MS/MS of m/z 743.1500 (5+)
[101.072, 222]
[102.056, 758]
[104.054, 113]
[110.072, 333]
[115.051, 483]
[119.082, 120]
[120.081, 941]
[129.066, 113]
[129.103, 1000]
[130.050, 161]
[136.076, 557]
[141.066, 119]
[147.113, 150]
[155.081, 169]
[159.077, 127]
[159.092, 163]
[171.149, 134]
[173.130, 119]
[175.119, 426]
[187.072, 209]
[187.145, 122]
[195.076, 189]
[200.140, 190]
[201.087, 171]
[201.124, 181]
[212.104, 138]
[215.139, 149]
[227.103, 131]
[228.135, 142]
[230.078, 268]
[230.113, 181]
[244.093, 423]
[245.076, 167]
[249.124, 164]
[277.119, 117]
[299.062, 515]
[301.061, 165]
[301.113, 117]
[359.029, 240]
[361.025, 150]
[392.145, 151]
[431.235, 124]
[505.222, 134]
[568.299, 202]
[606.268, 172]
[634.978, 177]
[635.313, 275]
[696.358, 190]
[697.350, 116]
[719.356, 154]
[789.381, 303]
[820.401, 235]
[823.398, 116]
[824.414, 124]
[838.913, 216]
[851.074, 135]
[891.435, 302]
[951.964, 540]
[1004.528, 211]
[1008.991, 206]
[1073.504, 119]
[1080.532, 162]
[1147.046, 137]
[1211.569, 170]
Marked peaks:
101.072: immonium Q
102.056: immonium E
110.072: immonium H
115.051: b2
120.081: immonium F
175.119: y1
244.093: b3
301.113: internal ADN
392.145: internal DEF
431.235: y3
568.299: y4
634.978: y15 3+
635.313: y15 3+ isotope
696.358: y5
789.381: y12 2+
824.414: y6
838.913: y13 2+
951.964: y15 2+
1008.991: y16 2+
1073.504: y17 2+
1080.532: y8
1147.046: y18 2+
1211.569: y19 2+
Interpretation: GGEADNLDEFLKEFENPEVPREDQQQQHQQR as its M+1 isotope 0.90
Modifications: none
Organism: Homo sapiens
Precursor neutral mass: 3710.714 Da (M+1 peak)

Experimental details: The origin of the sample is Homo sapiens. Experimental condition: material: peripheral blood mononuclear cells; treatment: inflammatory stimulation plus dexamethasone; extract: nuclear proteins; method: Q Exactive LC-MS/MS. Peptides were produced with trypsin as the protease. Fragmentation = HCD.